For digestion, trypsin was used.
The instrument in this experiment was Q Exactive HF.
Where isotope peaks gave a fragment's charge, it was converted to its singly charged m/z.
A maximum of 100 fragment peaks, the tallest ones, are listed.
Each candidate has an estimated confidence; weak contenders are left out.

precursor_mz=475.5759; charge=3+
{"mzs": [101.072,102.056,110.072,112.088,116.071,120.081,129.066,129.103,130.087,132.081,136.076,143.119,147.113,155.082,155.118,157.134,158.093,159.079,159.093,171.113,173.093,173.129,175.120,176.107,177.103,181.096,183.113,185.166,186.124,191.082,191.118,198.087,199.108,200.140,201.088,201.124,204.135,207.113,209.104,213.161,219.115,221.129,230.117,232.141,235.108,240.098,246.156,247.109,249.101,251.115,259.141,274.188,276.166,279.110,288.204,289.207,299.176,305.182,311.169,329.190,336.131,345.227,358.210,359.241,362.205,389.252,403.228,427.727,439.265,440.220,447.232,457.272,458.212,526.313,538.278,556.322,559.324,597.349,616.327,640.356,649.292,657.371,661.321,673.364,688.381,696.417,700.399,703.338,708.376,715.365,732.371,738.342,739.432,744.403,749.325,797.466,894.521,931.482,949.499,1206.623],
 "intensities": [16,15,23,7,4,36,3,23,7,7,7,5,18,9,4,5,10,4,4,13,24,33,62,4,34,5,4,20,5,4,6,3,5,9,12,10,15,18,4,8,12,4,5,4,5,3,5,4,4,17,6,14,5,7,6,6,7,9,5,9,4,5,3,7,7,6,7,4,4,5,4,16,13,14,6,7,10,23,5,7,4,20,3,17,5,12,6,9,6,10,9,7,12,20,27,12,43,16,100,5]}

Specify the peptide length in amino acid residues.
13 residues long.

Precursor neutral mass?
Subtract 1.00728 from the m/z and multiply the result by 3: 1423.706 Da.

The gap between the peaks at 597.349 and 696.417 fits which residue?
The gap equals 99.068 and corresponds to valine (V), which has a residue mass of 99.068.

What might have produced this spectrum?
AEQSDPTVAHLTR
How sure: very high

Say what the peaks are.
{"y_1": 175.12, "y_2": 276.17, "y_3": 389.25, "y_4": 526.31, "y_5": 597.35, "y_5(2+)": 299.18, "y_6": 696.42, "y_7": 797.47, "y_8": 894.52, "b_2": 201.09, "y_1-NH3": 158.09, "y_2-NH3": 259.14, "y_3-H2O(2+)": 186.12, "y_11-H2O": 1206.62, "a_2": 173.09, "imm(Q)": 101.07, "imm(E)": 102.06, "imm(H)": 110.07, "imm(R-NH3)": 112.09}

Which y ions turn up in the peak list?
y1, y2, y3, y4, y5, y6, y7 and y8.